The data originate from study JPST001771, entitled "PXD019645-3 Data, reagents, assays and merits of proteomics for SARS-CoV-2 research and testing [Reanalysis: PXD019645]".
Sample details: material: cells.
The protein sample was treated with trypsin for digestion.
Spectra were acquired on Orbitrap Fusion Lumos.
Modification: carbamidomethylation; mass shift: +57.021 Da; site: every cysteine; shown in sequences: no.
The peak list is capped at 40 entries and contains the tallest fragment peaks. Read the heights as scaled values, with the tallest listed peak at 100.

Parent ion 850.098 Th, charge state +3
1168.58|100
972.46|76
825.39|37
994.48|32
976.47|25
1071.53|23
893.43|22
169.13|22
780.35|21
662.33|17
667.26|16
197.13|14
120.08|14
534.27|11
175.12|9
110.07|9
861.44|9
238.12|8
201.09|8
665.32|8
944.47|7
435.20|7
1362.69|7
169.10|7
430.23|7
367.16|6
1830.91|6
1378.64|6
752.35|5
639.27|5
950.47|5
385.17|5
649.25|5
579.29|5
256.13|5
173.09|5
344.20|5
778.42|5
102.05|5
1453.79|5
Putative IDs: {"EALFSLGPEELGLFEDKDKPDAK": "60%"}
Observed mass: 2547.272 Da
Ions assigned: a1 (102.05) | Imm-F (120.08) | a2 (173.09) | b2 (201.09) | y4 (430.23) | b9 (944.47) | b11-18 (1168.58) | y12 (1362.69) | y16 (1830.91)